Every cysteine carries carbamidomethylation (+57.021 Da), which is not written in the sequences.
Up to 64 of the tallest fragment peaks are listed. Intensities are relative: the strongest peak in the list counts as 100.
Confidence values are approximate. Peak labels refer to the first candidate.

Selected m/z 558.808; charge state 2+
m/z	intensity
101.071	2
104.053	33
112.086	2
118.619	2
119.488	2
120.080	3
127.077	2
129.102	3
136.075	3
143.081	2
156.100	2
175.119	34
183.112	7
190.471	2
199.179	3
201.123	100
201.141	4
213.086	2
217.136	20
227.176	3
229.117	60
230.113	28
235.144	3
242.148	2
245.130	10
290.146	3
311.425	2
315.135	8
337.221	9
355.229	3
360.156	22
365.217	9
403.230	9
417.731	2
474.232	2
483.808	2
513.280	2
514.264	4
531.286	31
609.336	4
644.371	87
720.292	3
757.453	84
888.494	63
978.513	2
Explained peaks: 175.119 = y1 | 290.146 = y2 | 403.230 = y3 | 531.286 = y4 | 644.371 = y5 | 757.453 = y6 | 888.494 = y7 | 229.117 = b2 | 360.156 = b3 | 513.280 = y4-18 | 514.264 = y4-17 | 201.123 = a2 | 199.179 = internal LL-28 | 217.136 = internal LM-28 | 227.176 = internal LL | 242.148 = internal LQ | 245.130 = internal LM | 101.071 = imm. Q | 104.053 = imm. M | 112.086 = imm. R-17
Peptide call: DLMLLQLDR, firm
Modified residues: none
Explained intensity: 84%
Backbone bonds with an ion: 7 of 8
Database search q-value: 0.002
Taxon: Homo sapiens
Precursor neutral mass: 1115.601 Da
Specificity: one end was not made by the enzyme

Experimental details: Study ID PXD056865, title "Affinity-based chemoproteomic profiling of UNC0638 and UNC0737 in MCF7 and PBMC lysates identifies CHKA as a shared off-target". Species: Homo sapiens. Recorded for this sample: strain: peripheral blood mononuclear cells; material: whole cell lysate; extract: affinity pull-down on immobilised UNC0965 (biotinylated UNC0638). The proteins had been digested by trypsin. Mass spectrometer: Q Exactive. Fragment peaks have been charge-reduced to 1+ wherever their charge could be determined.